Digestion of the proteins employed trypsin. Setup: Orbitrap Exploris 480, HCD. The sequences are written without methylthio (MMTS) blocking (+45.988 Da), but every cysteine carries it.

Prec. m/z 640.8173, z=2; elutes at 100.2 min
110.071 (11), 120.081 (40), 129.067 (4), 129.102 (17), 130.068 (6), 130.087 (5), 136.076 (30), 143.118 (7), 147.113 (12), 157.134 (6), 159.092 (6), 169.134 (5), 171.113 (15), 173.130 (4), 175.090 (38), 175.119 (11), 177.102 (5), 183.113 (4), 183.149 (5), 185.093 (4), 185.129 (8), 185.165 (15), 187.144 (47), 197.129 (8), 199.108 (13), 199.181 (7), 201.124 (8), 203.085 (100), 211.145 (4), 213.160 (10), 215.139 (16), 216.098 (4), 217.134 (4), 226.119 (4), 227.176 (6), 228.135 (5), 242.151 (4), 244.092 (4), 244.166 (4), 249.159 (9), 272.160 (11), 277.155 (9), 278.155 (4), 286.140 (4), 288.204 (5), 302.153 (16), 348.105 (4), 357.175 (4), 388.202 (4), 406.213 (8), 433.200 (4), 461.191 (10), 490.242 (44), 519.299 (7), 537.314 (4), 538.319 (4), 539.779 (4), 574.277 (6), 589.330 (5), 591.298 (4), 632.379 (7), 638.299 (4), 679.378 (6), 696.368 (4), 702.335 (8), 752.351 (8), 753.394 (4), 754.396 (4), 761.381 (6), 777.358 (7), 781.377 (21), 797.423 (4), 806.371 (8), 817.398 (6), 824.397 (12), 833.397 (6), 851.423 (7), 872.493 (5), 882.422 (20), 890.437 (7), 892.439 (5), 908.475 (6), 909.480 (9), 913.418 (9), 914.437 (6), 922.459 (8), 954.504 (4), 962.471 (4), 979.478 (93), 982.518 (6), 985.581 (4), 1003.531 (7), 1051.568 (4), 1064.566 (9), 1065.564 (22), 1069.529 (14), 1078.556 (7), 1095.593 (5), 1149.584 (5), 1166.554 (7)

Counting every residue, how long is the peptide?
11 residues long.

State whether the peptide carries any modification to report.
Negative.

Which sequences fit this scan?
MAVPTCLLQMK (99%)

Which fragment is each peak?
m/z 203.085: b2
m/z 979.478: y8
m/z 490.242: y8++
m/z 175.090: a2
m/z 781.377: y6
m/z 882.422: y7
m/z 129.102: y1-H2O
m/z 302.153: b3
m/z 147.113: y1
m/z 461.191: PTCL internal
m/z 702.335: PTCLLQ internal
m/z 406.213: y3
m/z 632.379: y5
m/z 519.299: y4
m/z 1078.556: y9
m/z 574.277: PTCLL internal
m/z 130.087: y1-NH3
m/z 1149.584: y10
m/z 278.155: y2
m/z 388.202: y3-H2O
m/z 348.105: PTC internal
m/z 433.200: y7-NH3++
m/z 539.779: y9++

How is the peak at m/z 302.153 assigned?
m/z: 302.153 | Ion: b3 | Description: the first 3 residues (MAV), charge 1+

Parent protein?
COMM domain containing 9 (Commd9, Q3MIE7), residues 155 to 165.

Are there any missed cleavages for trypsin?
Count: 0.

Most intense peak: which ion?
m/z: 203.085 | Ion: b2 | Description: the first 2 residues (MA), charge 1+